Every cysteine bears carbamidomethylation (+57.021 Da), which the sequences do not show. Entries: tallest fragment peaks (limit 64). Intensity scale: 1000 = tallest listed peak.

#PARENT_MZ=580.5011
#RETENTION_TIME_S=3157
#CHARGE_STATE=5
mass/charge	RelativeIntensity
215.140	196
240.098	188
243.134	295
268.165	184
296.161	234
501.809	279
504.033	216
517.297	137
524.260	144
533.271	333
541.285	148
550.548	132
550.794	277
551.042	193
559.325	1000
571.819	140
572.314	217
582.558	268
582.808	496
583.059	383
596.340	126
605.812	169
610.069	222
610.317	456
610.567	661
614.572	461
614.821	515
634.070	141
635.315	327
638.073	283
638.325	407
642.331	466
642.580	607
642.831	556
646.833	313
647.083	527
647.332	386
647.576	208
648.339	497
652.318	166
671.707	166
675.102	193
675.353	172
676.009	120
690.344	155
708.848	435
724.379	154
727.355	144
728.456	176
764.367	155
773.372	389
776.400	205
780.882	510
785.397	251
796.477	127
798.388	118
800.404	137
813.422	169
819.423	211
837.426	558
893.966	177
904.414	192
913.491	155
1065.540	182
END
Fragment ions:
y4: 517.297
y5: 648.339
y6: 785.397
y12++: 780.882
y13++: 837.426
y14++: 893.966
y18+++: 776.400
b3-H2O: 296.161
Possible identities: {"EALEQQRQQLLTERQNFHMEQLK picked at isotope +1": 0.90}
Mods: none
From protein: SWI/SNF complex subunit SMARCC1 (SMARCC1, Q92922)
Location: 926-948
Species: Homo sapiens
Observed mass: 2897.469 Da (M+1 peak)
Residues the ladder does not order: E1-Q5, Q6-Q9, T12-F17, E20-K23

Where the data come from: Sample: Homo sapiens. The proteins underwent trypsin digestion. Fragmentation | HCD.